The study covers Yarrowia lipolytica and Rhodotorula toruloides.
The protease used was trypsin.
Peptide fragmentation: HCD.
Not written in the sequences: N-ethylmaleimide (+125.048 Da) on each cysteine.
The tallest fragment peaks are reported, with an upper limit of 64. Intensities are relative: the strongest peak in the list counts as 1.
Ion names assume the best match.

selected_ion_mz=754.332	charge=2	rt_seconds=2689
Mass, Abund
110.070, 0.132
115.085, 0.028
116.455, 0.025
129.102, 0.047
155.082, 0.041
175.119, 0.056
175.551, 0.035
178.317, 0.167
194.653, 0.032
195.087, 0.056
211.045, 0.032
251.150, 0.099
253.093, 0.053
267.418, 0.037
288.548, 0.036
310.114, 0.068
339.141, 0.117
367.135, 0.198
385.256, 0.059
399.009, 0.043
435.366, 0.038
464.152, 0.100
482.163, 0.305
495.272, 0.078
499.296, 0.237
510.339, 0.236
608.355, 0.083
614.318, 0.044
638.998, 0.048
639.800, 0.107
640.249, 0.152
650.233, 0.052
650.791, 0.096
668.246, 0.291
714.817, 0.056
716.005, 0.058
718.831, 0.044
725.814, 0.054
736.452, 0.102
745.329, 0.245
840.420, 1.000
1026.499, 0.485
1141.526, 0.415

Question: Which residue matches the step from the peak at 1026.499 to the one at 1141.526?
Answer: The match is aspartate (D): gap 115.027, residue mass 115.027.

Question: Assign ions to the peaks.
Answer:
175.119,y(1)
385.256,y(3)
499.296,y(4)
840.420,y(7)
1026.499,y(8)
1141.526,y(9)
639.800,y(10)++
725.814,y(12)++
367.135,b(4)
482.163,b(5)
668.246,b(6)
464.152,b(5)-H2O
650.233,b(6)-H2O
339.141,a(4)
640.249,a(6)
745.329,prec-H2O++
195.087,GH internal
253.093,HD internal
310.114,DGH internal
110.070,Imm-H

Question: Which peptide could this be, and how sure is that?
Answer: GDGHDWPEDNPLR
ID confidence: 99%
Lower-ranked matches: none